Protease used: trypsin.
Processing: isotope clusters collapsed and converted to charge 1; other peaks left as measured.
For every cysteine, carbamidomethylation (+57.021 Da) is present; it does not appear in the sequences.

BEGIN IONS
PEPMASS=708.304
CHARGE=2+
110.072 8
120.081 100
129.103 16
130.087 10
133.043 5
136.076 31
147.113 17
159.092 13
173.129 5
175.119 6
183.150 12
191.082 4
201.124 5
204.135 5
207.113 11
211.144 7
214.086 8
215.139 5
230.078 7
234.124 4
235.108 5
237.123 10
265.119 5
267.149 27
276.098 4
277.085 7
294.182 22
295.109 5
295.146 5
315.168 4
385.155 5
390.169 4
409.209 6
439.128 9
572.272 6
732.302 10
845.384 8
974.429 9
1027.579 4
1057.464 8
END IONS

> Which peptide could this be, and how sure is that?
FFM[Oxidation]ELCYDFK (confidence 99%)

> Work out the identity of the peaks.
147.113 is y1 | 294.182 is y2 | 409.209 is y3 | 572.272 is y4 | 732.302 is y5 | 845.384 is y6 | 974.429 is y7 | 295.146 is b2 | 129.103 is y1-H2O | 130.087 is y1-NH3 | 1057.464 is y8-CH4SO | 267.149 is a2 | 277.085 is internal-M[Oxidation]E | 295.109 is internal-FM[Oxidation] | 390.169 is internal-M[Oxidation]EL | 439.128 is internal-CYD | 120.081 is immonium F | 133.043 is immonium C(cam) | 136.076 is immonium Y